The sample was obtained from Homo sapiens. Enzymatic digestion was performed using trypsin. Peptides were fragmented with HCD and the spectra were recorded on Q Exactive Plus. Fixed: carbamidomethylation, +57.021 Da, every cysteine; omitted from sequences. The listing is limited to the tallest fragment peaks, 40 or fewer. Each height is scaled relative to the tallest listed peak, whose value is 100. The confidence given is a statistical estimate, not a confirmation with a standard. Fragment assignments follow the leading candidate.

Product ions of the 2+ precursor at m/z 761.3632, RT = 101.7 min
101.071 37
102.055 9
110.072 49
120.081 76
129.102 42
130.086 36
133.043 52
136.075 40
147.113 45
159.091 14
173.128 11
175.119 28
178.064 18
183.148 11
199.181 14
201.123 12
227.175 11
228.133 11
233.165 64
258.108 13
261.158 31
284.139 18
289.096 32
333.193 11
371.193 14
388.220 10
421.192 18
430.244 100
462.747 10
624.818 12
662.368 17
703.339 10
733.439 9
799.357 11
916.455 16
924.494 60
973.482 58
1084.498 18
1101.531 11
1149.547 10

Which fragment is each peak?
101.07 [imm Q]; 120.08 [imm F]; 129.10 [y1-H2O]; 130.09 [y1-NH3]; 133.04 [imm C(cam)]; 147.11 [y1]; 159.09 [imm W]; 228.13 [int NL]; 233.17 [a2]; 261.16 [b2]; 284.14 [int PW]; 289.10 [int CQ]; 333.19 [y2]; 421.19 [b3]; 430.24 [y3]; 916.46 [y8]; 973.48 [y9]; 1084.50 [y10-NH3]; 1101.53 [y10]

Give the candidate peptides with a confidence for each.
LFCQGGSDNLPWK
Posterior probability: 0.99
Runners-up: none

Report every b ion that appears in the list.
b2 and b3.

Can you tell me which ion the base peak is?
That peak, m/z 430.244, is y3: the last 3 residues (PWK), charge 1+.

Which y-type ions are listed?
y1, y2, y3, y8, y9 and y10.

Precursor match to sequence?
Calculated m/z 761.3614 implies an error of +2.4 ppm.